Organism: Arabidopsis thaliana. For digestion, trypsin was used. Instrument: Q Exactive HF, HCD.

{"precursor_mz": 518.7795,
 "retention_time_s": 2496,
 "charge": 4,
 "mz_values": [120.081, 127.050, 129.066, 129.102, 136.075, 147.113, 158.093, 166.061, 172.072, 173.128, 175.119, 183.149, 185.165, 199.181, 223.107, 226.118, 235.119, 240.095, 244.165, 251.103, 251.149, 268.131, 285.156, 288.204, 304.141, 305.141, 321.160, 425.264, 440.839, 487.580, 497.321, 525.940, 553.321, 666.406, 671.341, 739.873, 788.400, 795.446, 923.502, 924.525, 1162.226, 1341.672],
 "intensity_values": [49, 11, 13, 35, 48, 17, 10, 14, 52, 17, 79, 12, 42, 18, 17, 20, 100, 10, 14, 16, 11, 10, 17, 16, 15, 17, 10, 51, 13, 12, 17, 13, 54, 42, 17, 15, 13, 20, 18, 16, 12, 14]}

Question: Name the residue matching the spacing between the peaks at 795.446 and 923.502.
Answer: The residue matching the gap of 128.056 is glutamine (Q), residue mass 128.059.

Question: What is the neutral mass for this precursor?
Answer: 2071.089 Da [(m/z − 1.00728) × 4].

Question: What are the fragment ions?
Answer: 235.119 int. PH; 175.119 y1; 553.321 y4; 172.072 b2; 425.264 y3; 666.406 y5; 795.446 y6; 923.502 y7; 671.341 y11^2; 285.156 b3; 288.204 y2; 739.873 y12^2; 1341.672 y11; 525.940 y13^3; 788.400 y13^2; 251.149 int. HL; 268.131 b3-NH3; 158.093 y1-NH3

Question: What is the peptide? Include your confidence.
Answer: NGLLVPHTTTDQELQHLR 0.99

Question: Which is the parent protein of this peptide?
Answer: Eukaryotic translation initiation factor 6-2 (EIF6-2, Q9M060), residues 68 to 85.

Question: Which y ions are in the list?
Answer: y1, y2, y3, y4, y5, y6, y7, y11, y12 and y13.

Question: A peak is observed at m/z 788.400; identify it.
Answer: You are looking at y13^2 at m/z 788.400, which corresponds to the last 13 residues (PHTTTDQELQHLR), charge 2+.